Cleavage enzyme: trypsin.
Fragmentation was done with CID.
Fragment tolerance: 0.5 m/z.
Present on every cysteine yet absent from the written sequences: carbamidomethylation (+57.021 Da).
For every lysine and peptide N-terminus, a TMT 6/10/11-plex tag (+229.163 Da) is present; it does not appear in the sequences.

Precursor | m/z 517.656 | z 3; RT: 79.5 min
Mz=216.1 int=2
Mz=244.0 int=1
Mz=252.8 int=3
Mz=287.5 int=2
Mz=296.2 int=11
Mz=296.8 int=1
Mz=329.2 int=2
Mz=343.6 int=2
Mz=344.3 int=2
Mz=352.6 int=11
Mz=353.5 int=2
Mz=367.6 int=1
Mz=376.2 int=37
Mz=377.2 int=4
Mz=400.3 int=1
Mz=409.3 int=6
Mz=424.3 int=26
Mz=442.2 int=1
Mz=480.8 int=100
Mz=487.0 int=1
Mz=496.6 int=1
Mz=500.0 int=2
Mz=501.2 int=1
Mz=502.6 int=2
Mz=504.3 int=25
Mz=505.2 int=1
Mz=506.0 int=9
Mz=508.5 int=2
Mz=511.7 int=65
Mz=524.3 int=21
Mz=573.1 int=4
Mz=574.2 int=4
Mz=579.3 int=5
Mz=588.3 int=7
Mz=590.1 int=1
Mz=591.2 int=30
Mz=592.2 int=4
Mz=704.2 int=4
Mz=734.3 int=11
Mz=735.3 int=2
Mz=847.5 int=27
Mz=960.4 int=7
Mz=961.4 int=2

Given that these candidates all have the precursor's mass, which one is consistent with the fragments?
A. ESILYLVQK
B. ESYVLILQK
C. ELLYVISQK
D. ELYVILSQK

Best fit: D
Match counts for b and y ions: 4 for A, 3 for B, 9 for C and 11 for D.

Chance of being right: 99%
Ion assignments: 252.8 -> y2²⁺, 296.2 -> y3²⁺, 352.6 -> y4²⁺, 376.2 -> y1, 377.2 -> y1 iso1, 409.3 -> y5²⁺, 424.3 -> b5²⁺, 480.8 -> b6²⁺, 504.3 -> y2, 505.2 -> y2 iso1, 511.7 -> parent-H2O³⁺, 524.3 -> b7²⁺, 573.1 -> y3-H2O, 579.3 -> b8-H2O²⁺, 591.2 -> y3, 592.2 -> y3 iso1, 704.2 -> y4, 734.3 -> b4, 735.3 -> b4 iso1, 847.5 -> b5, 960.4 -> b6, 961.4 -> b6 iso1